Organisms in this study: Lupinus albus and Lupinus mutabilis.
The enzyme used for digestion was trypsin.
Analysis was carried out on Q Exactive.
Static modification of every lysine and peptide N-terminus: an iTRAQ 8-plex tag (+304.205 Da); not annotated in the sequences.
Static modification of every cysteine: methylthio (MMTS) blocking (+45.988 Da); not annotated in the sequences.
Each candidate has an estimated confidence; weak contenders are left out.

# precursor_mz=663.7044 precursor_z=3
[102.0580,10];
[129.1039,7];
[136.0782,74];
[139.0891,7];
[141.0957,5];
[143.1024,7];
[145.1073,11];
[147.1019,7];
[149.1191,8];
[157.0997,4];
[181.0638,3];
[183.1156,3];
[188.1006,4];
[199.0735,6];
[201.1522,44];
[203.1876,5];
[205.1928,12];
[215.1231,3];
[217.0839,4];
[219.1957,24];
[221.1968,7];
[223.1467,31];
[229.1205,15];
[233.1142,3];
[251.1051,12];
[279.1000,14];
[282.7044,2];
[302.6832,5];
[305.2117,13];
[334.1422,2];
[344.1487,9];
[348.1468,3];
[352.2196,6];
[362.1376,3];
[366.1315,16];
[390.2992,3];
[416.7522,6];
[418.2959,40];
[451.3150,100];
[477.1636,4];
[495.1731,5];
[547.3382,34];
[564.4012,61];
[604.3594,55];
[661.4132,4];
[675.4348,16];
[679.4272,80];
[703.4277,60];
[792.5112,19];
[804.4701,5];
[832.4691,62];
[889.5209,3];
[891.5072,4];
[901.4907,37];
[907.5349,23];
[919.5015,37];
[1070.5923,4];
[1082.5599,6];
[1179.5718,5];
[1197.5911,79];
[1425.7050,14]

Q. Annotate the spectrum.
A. 282.7044: y2^2 | 305.2117: tag ion | 366.1315: internal SYD | 390.2992: a1 | 418.2959: b1 | 451.3150: y1 | 495.1731: internal ESYD | 547.3382: b2 | 564.4012: y2 | 604.3594: b3 | 661.4132: y3-H2O | 675.4348: a4 | 679.4272: y3 | 703.4277: b4 | 792.5112: y4 | 804.4701: a5 | 832.4691: b5 | 889.5209: y5-H2O | 891.5072: a6 | 901.4907: b6-H2O | 907.5349: y5 | 919.5015: b6 | 1070.5923: y6 | 1082.5599: b7 | 1179.5718: b8-H2O | 1197.5911: b8 | 1425.7050: b10

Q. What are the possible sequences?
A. LEGVESYDIDLK
Confidence in the match: almost certain, 99%